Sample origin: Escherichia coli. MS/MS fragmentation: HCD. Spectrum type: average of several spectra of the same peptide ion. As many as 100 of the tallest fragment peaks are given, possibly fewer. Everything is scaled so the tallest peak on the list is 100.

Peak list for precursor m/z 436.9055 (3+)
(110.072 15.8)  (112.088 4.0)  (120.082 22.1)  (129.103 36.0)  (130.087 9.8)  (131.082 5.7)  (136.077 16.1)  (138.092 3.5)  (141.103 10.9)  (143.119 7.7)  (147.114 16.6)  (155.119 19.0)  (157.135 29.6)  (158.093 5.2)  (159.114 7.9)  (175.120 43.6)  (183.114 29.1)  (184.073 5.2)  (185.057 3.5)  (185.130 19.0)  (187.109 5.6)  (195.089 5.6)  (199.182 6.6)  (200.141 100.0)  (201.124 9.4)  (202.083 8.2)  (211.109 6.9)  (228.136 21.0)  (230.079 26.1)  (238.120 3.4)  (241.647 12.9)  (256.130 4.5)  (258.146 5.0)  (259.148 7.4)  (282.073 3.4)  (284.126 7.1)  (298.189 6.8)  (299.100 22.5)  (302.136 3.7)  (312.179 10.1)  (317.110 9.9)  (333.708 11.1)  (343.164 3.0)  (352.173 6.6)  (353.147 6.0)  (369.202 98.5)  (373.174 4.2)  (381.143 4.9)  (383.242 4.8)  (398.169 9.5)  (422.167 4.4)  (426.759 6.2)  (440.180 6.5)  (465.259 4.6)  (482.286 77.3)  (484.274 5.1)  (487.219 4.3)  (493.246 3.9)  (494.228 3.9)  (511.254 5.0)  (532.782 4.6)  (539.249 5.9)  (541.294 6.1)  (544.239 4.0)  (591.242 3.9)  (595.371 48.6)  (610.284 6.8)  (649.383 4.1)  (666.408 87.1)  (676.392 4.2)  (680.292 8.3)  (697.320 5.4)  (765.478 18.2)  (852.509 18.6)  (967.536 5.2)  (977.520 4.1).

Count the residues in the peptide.
Length: 12 residues.

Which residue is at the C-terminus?
It is arginine (R).

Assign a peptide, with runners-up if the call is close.
  NLNDSVALIGHR | near certain

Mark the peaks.
110.072 (immonium H) | 112.088 (immonium R-NH3) | 157.135 (int. AL-CO) | 158.093 (y1-NH3) | 159.114 (int. SV-CO) | 175.120 (y1) | 185.130 (int. AL) | 187.109 (int. SV) | 195.089 (int. GH) | 200.141 (a2) | 202.083 (int. ND-CO) | 211.109 (b2-NH3) | 228.136 (b2) | 230.079 (int. ND) | 241.647 (y4(2+)) | 258.146 (int. SVA) | 284.126 (int. DSV-H2O) | 298.189 (y5(2+)) | 299.100 (int. NDS-H2O) | 302.136 (int. DSV) | 312.179 (y2) | 317.110 (int. NDS) | 333.708 (y6(2+)) | 343.164 (int. LND) | 352.173 (y3-NH3) | 369.202 (y3) | 373.174 (int. DSVA) | 383.242 (y7(2+)) | 426.759 (y8(2+)) | 440.180 (b4-NH3) | 465.259 (y4-NH3) | 482.286 (y4) | 484.274 (y9(2+)) | 532.782 (y10-NH3(2+)) | 541.294 (y10(2+)) | 544.239 (b5) | 595.371 (y5) | 649.383 (y6-NH3) | 666.408 (y6) | 697.320 (b7-NH3) | 765.478 (y7) | 852.509 (y8) | 967.536 (y9)

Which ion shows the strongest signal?
The peak at m/z 200.141 comes from a2, that is, the first 2 residues (NL), charge 1+, minus CO.

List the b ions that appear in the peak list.
b2 and b5.

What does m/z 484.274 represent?
The identity of the m/z 484.274 peak is y9(2+): the last 9 residues (DSVALIGHR), charge 2+.